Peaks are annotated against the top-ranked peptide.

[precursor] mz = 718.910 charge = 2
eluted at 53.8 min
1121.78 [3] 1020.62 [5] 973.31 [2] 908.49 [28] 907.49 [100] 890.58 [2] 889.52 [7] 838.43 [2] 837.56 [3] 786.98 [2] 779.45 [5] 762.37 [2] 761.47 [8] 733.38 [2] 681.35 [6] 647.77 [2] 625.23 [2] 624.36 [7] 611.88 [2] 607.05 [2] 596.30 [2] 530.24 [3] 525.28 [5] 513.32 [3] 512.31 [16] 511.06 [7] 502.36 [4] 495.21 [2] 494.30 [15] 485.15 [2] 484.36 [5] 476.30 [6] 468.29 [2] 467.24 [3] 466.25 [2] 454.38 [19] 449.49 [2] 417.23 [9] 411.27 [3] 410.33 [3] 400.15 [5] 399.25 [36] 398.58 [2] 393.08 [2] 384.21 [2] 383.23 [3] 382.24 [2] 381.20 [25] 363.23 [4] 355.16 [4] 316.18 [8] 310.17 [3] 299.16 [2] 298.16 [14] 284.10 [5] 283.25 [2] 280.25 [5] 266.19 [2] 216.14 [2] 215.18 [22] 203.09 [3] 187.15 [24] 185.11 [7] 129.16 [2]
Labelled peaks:
m/z 187.15: a(2)
m/z 215.18: b(2)
m/z 266.19: y(2)-18
m/z 284.10: y(2)
m/z 298.16: b(3)-18
m/z 316.18: b(3)
m/z 383.23: y(3)
m/z 399.25: b(4)-18
m/z 417.23: b(4)
m/z 454.38: y(8)^2
m/z 494.30: y(4)-17
m/z 495.21: y(4)-17 M+1
m/z 502.36: a(5)
m/z 512.31: b(5)-18
m/z 530.24: b(5)
m/z 611.88: y(11)^2
m/z 624.36: y(5)
m/z 625.23: y(5) M+1
m/z 681.35: y(6)
m/z 889.52: y(8)-18
m/z 890.58: y(8)-18 M+1
m/z 907.49: y(8)
m/z 1020.62: y(9)
Best match: TLTTIPEGLQVHK
Match confidence: very strong, 99%
Runners-up: -
Modified residues: none
Formula: C64H109N17O20
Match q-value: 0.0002
Precursor neutral mass: 1435.805 Da
Stretches of unproven order: T1-L2, P6-E7, L9-Q10, H12-K13

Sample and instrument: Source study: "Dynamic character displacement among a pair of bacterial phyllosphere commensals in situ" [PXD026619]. Species listed for the study: Rhizobium sp. Leaf68 and Sphingomonas sp. Leaf257. Enzymatic digestion was performed using trypsin. Fragmentation by HCD; spectra measured on Orbitrap Fusion. Fragment m/z values are accurate only to about 0.5.